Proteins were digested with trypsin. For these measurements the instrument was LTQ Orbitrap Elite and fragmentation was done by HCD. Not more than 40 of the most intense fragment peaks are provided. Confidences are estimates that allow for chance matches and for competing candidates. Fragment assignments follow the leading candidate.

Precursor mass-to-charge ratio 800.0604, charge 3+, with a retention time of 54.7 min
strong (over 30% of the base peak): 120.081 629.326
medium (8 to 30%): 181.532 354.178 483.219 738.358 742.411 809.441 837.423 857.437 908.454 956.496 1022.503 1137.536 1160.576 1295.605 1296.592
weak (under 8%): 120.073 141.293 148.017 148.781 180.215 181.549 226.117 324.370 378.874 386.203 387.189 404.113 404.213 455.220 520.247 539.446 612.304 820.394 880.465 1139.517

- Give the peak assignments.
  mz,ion
404.213,y3
629.326,y5
742.411,y6
857.437,y7
956.496,y8
1160.576,y10
520.247,b4
738.358,b6
837.423,b7
908.454,b8
1022.503,b9
1137.536,b10
1295.605,b12
386.203,y3-H2O
387.189,y3-NH3
612.304,y5-NH3
820.394,b7-NH3
880.465,a8
226.117,PQ internal
354.178,PQQ internal
483.219,PQQE internal
120.081,imm. F

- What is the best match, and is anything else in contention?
  YRAEFAVANDTGFVDIPQQEK
P(correct): 99%